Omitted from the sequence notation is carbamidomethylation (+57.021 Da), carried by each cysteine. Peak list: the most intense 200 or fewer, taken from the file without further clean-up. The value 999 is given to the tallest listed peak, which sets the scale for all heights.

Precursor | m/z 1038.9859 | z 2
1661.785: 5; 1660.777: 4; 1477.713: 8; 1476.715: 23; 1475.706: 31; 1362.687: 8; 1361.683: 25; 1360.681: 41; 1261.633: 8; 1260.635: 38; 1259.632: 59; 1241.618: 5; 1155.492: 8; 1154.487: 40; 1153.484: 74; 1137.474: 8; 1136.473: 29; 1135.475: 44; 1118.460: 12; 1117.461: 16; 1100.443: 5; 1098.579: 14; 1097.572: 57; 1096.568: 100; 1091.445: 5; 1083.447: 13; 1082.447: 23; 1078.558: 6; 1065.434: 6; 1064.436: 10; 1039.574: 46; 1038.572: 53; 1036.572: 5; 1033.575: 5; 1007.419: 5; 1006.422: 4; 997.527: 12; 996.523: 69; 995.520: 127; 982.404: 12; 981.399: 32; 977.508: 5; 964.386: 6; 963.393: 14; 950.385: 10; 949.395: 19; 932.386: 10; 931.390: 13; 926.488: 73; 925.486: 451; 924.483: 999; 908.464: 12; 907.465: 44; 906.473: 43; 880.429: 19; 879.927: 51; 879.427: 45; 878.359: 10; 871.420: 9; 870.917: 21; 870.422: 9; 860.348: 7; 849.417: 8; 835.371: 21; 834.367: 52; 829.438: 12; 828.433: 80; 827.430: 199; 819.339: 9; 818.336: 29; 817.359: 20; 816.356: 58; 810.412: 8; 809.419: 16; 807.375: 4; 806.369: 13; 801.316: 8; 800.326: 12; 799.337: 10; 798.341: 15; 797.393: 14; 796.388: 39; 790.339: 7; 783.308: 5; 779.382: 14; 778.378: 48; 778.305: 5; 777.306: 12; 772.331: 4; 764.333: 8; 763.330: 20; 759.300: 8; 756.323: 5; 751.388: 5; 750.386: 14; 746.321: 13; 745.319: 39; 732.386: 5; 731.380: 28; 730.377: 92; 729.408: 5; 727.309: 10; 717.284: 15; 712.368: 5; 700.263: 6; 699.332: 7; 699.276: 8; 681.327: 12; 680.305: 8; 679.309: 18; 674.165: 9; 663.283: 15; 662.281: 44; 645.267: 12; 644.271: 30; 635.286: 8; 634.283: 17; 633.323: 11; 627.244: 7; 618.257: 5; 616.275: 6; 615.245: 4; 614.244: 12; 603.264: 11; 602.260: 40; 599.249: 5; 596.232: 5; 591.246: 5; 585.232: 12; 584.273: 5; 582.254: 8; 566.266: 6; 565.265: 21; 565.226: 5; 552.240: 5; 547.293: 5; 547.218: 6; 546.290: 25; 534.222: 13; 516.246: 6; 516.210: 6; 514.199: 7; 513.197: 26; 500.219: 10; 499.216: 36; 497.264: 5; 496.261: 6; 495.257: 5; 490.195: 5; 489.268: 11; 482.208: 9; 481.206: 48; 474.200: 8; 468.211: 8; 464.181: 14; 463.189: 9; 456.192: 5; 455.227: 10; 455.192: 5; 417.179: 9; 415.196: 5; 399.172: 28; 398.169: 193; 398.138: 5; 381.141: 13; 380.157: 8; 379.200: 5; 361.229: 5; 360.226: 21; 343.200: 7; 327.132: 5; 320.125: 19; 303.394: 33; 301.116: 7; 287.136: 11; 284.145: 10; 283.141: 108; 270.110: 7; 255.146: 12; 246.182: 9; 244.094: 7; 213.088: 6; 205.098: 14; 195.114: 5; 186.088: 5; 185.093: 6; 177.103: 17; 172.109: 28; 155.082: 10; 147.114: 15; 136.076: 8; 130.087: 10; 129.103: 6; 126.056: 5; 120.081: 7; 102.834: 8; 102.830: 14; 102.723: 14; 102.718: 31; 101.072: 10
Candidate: GFDPGQDTYTAPPPSGENVK
Reliability: 0.99
Calculated monoisotopic mass: 2075.9436 Da; Matched intensity: 75%; Cleavages seen: 18 of 19; Taxon: Drosophila melanogaster
Fragment ions: imm Q at 101.072, imm F at 120.081, y1-H2O at 129.103, y1-NH3 at 130.087, imm Y at 136.076, y1 at 147.114, PG internal at 155.082, a2 at 177.103, PS internal at 185.093, GQ internal at 186.088, PP internal at 195.114, b2 at 205.098, DP internal at 213.088, QD internal at 244.094, y2 at 246.182, DPG internal at 270.110, PGQ internal at 283.141, PGQ internal M+1 at 284.145, GQD internal at 301.116, b3 at 320.125, y3-NH3 at 343.200, y3 at 360.226, y3 M+1 at 361.229, PPPS internal at 379.200, DPGQ internal at 398.169, DPGQ internal M+1 at 399.172, b4 at 417.179, b5-H2O at 456.192, PPSGE internal at 468.211, b5 at 474.200, y4 at 489.268, PGQDT internal at 499.216, PGQDT internal M+1 at 500.219, y5 at 546.290, y5 M+1 at 547.293, PPPSGE internal at 565.265, PPPSGE internal M+1 at 566.266, PPSGEN internal at 582.254, PSGENV internal at 584.273, b6-NH3 at 585.232, b6 at 602.260, b6 M+1 at 603.264, y6 at 633.323, PGQDTY internal at 662.281, PGQDTY internal M+1 at 663.283, b7-H2O at 699.276, b7-NH3 at 700.263, y7-H2O at 712.368, b7 at 717.284, y7 at 730.377, y7 M+1 at 731.380, y7 M+2 at 732.386, a8 at 790.339, b8-H2O at 800.326, b8-NH3 at 801.316, y8-H2O at 809.419, b8 at 818.336, b8 M+1 at 819.339, y8 at 827.430, y8 M+1 at 828.433, y8 M+2 at 829.438, y17-H2O++ at 870.422, y17-NH3++ at 870.917, y17-NH3++ M+1 at 871.420, y17++ at 879.427, y17++ M+1 at 879.927, y17++ M+2 at 880.429, y9-H2O at 906.473, y9 at 924.483, y9 M+1 at 925.486, y9 M+2 at 926.488, b9-H2O at 963.393, y10-H2O at 977.508, b9 at 981.399, b9 M+1 at 982.404, y10 at 995.520, y10 M+1 at 996.523, y10 M+2 at 997.527, b10-H2O at 1064.436, b10-H2O M+1 at 1065.434, y11-H2O at 1078.558, b10 at 1082.447, b10 M+1 at 1083.447, y11 at 1096.568, y11 M+1 at 1097.572, y11 M+2 at 1098.579, b11-H2O at 1135.475, b11-H2O M+1 at 1136.473, b11-H2O M+2 at 1137.474, b11 at 1153.484, b11 M+1 at 1154.487, b11 M+2 at 1155.492, y12-H2O at 1241.618, y12 at 1259.632, y12 M+1 at 1260.635, y12 M+2 at 1261.633, y13 at 1360.681, y13 M+1 at 1361.683, y13 M+2 at 1362.687, y14 at 1475.706, y14 M+1 at 1476.715, y14 M+2 at 1477.713, y16 at 1660.777, y16 M+1 at 1661.785

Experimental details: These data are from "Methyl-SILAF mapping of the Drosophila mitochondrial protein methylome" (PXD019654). In terms of species, the sample is from Drosophila melanogaster. Protein cleavage by trypsin. Fragmentation used: HCD.